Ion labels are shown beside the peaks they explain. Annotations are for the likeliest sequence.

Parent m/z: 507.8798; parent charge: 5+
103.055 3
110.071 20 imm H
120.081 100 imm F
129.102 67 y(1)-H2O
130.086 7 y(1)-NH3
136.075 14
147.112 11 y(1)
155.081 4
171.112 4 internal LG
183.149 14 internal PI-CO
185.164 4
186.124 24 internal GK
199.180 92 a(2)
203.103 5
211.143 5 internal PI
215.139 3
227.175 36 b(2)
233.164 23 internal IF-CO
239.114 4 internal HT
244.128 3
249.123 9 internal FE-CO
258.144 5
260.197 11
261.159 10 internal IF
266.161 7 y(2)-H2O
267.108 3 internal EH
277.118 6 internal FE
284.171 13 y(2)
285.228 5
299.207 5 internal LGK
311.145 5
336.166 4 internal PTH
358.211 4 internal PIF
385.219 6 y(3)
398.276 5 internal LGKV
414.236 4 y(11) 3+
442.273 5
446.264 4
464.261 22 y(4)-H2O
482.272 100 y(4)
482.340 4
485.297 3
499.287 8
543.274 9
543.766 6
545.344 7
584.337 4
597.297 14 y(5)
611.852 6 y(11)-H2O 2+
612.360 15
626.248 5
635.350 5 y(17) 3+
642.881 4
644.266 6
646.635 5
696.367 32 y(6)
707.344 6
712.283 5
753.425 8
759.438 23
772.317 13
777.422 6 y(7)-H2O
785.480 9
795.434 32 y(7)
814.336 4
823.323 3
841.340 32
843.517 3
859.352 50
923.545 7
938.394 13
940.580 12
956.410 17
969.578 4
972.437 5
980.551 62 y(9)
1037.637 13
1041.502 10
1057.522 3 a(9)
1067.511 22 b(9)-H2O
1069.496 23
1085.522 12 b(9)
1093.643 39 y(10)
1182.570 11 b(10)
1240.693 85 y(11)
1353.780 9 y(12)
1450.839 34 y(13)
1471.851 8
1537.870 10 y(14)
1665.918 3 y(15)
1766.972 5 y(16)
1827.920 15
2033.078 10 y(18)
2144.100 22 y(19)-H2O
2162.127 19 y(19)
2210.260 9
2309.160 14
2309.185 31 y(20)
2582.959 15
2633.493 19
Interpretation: IIFEEHTQSPIFLGKVVDPTHK
Conf.: 0.99
Modifications: none
Precursor error: +3.7 ppm
Share of listed intensity explained: 69%
Backbone bonds with an ion: 19 of 21
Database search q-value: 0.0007
Protein's organism: Mus musculus
Neutral mass: 2534.363 Da

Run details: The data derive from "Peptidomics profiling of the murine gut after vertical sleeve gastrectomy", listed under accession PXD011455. Species sampled: Mus musculus. Enzyme field: none; sample not digested. Acquired on Q Exactive.